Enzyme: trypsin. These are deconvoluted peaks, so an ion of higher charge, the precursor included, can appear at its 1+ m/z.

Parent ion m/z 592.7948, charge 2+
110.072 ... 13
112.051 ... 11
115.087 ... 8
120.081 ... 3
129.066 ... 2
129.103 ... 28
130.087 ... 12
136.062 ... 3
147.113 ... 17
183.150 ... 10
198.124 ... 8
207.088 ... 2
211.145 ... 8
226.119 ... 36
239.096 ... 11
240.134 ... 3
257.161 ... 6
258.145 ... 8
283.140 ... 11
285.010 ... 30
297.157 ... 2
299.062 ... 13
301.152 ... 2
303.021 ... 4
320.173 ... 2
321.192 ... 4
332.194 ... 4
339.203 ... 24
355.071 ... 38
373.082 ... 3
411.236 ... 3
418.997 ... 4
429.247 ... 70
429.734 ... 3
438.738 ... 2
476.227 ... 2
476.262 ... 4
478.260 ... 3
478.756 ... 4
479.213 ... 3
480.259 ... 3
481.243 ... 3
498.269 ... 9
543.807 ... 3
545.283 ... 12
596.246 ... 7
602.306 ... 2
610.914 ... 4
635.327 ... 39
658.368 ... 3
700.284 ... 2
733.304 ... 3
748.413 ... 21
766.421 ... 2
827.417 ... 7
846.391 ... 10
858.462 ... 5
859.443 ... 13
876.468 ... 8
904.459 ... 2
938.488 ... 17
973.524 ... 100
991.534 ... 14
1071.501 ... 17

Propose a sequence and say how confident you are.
{"IPQLHS(ph)PGQK": "very strong, 99%"}

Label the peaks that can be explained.
m/z 110.07: immonium H
m/z 129.10: y1-H2O+
m/z 130.09: y1-NH3+
m/z 147.11: y1+
m/z 183.15: a2+
m/z 198.12: int(PQ-CO)
m/z 211.15: b2+
m/z 226.12: int(PQ)
m/z 257.16: y2-H2O+
m/z 258.15: y2-NH3+
m/z 283.14: int(PGQ)
m/z 321.19: b3-H2O+
m/z 332.19: y3+
m/z 339.20: b3+
m/z 411.24: y4-H2O+
m/z 429.25: y4+
m/z 438.74: y8-H3PO4++
m/z 476.26: int(PQLH)
m/z 479.21: y8-NH3++
m/z 498.27: y5-H3PO4+
m/z 543.81: parent-H3PO4++
m/z 596.25: y5+
m/z 635.33: y6-H3PO4+
m/z 658.37: b6-H3PO4+
m/z 733.30: y6+
m/z 748.41: y7-H3PO4+
m/z 846.39: y7+
m/z 876.47: y8-H3PO4+
m/z 973.52: y9-H3PO4+
m/z 1071.50: y9+

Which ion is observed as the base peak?
Assignment for m/z 973.524: y9-H3PO4+, i.e. the last 9 residues (PQLHSPGQK), charge 1+ after loss of phosphoric acid.